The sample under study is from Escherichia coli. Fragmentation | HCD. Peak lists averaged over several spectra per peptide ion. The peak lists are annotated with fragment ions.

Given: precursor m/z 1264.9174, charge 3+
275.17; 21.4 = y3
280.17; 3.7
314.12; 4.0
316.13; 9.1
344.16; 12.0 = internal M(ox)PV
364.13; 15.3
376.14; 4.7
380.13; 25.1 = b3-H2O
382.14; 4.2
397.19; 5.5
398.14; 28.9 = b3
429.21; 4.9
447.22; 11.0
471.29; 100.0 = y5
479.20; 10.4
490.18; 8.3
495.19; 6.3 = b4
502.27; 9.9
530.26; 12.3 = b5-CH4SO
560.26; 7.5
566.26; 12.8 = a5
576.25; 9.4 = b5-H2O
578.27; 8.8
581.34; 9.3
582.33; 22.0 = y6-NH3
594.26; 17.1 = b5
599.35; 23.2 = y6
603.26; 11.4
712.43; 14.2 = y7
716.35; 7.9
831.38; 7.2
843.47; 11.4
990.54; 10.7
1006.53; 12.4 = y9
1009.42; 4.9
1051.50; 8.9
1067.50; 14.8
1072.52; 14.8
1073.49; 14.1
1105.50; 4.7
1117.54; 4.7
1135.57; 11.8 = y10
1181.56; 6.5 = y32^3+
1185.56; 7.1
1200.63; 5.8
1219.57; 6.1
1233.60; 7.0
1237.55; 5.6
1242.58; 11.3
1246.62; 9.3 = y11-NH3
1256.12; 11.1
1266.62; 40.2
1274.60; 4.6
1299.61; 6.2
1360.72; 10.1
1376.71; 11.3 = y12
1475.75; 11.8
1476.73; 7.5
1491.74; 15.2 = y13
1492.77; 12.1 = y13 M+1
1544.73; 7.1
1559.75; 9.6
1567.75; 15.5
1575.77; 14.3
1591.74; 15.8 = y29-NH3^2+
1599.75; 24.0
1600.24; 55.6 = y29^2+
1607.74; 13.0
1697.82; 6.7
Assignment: YSM(ox)PVPMMNIIN(deam)GGEHADNNVDIQEFM(ox)IQPVGAK - toss-up, 50%; alternatively YSM(ox)PVPMMN(deam)IINGGEHADNNVDIQEFM(ox)IQPVGAK - long shot, 15%; alternatively YSM(ox)PVPMMNIINGGEHADN(deam)NVDIQEFM(ox)IQPVGAK - long shot, 10%; alternatively YSM(ox)PVPMMNIINGGEHADNN(deam)VDIQEFM(ox)IQPVGAK - long shot, 10%
These differ only in where the modification sits.
Source protein: Enolase (eno, P0A6P9)
Species: Escherichia coli